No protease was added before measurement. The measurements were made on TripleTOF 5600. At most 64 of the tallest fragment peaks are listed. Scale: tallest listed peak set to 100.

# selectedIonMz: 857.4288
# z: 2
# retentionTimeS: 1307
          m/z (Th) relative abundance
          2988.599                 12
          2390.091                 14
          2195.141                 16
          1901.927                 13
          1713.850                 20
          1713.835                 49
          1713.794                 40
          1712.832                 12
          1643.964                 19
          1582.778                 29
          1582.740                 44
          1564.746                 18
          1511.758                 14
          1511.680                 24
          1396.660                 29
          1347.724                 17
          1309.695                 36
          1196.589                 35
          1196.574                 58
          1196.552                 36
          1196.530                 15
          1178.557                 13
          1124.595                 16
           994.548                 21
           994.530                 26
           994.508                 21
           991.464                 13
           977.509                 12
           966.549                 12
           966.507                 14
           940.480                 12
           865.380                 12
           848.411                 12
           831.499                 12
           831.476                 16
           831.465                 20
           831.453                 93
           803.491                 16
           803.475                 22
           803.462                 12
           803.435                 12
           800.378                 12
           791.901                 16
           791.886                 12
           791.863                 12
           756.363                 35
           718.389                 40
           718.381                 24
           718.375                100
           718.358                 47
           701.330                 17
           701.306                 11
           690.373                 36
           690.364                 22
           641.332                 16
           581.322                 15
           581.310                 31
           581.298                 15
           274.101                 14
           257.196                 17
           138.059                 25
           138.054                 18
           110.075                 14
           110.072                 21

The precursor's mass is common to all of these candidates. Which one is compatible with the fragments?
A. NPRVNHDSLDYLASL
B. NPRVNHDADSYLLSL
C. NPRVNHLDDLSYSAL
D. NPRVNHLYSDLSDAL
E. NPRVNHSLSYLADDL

D (NPRVNHLYSDLSDAL). Series b and y, matched ions: 4 for A, 4 for B, 6 for C, 8 for D and 5 for E.

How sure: 99%
Peaks accounted for:
718.375 b6
831.453 b7
1196.574 b10
756.363 b13++
581.310 b5
1582.778 b14
994.530 b8
110.072 imm H
1713.850 prec
1564.746 b14-H2O
791.901 y14-NH3++
274.101 internal SDA
1178.557 b10-H2O
977.509 b8-NH3
865.380 y8-H2O
803.462 a7
791.886 b14++
848.411 prec-H2O++